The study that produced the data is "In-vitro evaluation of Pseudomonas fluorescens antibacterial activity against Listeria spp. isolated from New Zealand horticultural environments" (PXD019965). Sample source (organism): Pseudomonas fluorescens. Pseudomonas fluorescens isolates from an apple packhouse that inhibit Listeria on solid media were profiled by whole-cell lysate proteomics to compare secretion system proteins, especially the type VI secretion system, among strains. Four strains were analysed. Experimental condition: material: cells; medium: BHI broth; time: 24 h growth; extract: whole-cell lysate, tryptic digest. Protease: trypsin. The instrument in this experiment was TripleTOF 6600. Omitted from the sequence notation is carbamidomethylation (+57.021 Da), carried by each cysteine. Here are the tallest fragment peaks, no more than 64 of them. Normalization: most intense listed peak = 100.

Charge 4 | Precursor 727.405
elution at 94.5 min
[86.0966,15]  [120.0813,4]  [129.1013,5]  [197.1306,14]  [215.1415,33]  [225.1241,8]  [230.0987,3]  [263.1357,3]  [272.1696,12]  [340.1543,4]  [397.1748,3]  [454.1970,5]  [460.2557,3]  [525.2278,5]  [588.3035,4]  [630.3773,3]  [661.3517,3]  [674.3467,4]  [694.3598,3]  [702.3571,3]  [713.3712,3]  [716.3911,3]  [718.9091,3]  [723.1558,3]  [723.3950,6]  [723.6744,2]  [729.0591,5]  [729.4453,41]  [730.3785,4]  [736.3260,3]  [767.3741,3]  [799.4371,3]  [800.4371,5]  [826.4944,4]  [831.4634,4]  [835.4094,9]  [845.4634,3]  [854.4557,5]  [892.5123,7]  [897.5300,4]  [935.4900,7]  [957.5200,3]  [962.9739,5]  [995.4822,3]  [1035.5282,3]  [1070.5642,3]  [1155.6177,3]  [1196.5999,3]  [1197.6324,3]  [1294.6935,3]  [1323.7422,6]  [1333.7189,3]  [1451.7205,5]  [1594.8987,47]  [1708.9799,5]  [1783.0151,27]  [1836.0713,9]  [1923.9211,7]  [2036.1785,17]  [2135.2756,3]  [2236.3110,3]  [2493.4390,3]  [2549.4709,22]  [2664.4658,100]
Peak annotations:
mz,ion
86.0966,imm. L/I
215.1415,a2
225.1241,b2-H2O
272.1696,y2
340.1543,b3-H2O
397.1748,b4-H2O
454.1970,b5-H2O
525.2278,b6-H2O
723.1558,precursor-NH3^4+
831.4634,y23^3+
897.5300,y7
1197.6324,y10-NH3
1294.6935,b13-H2O
1323.7422,y25-H2O^2+
1594.8987,y14
1836.0713,y16
2036.1785,y18
2135.2756,y19
2236.3110,y20
2549.4709,y24
2664.4658,y25
Best match: EIDGGAQTVSLKLPAIVTTDLRLNEPR
Confidence: 0.90
Modified residues: none; Elemental formula: C126H216N36O42; Calculated monoisotopic mass: 2905.5873 Da; Share of listed intensity explained: 57%; Residues whose order the peaks leave open: E1-I2, G5-Q7, S10-L11, K12-L13, P14-D20, L21-E25, P26-R27